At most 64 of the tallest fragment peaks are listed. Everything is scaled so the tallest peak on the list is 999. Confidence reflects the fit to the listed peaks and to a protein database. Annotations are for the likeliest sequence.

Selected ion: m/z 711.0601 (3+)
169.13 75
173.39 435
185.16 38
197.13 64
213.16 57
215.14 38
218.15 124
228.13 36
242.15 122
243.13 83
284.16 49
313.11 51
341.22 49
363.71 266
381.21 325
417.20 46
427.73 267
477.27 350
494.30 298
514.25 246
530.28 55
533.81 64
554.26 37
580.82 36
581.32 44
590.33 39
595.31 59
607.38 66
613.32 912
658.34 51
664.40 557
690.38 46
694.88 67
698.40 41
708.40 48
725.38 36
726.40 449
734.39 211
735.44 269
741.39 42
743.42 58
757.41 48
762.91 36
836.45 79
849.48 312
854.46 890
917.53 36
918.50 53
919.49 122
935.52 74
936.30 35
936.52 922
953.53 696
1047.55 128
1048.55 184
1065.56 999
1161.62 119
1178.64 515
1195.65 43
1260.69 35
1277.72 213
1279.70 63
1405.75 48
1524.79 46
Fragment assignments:
- a2, 169.13
- internal VI-28, 185.16
- b2, 197.13
- internal VI, 213.16
- internal LE-28, 215.14
- y2, 218.15
- internal QV, 228.13
- internal IQ, 242.15
- internal LE, 243.13
- b3, 284.16
- internal VIQ, 341.22
- y3, 381.21
- internal VSTE, 417.20
- y4-17, 477.27
- y4, 494.30
- b5, 514.25
- y11-18^2, 580.82
- y11-17^2, 581.32
- b6-18, 595.31
- y5, 607.38
- b6, 613.32
- y6, 664.40
- y13-17^2, 694.88
- b7-18, 708.40
- b7, 726.40
- y7, 735.44
- b8-18, 836.45
- y8, 849.48
- b8, 854.46
- y9-18, 918.50
- y9-17, 919.49
- b9-18, 935.52
- y9, 936.52
- b9, 953.53
- y10-18, 1047.55
- y10, 1065.56
- y11-17, 1161.62
- y11, 1178.64
- b11, 1195.65
- y12-17, 1260.69
- y12, 1277.72
- b15, 1524.79
Ranking:
#1 PVSTEVIQVLESNAGIIYAK, 99%
PTMs: none
Error: +0.6 ppm
Intensity explained: 82%
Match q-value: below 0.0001
Order taken from the database: P1-V2, T4-E5, A19-K20

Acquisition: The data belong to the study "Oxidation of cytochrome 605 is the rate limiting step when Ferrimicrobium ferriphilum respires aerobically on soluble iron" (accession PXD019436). The sample derives from Ferrimicrobium acidiphilum DSM 19497. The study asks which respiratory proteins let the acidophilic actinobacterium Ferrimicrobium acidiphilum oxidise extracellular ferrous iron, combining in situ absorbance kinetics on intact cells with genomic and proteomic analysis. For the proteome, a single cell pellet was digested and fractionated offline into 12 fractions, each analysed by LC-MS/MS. Sample details: run type: fraction series; strain: DSM 19497; material: cells; fraction: basic reverse phase fraction 02. The protease here was trypsin. Recorded with HCD fragmentation (instrument: Orbitrap Fusion).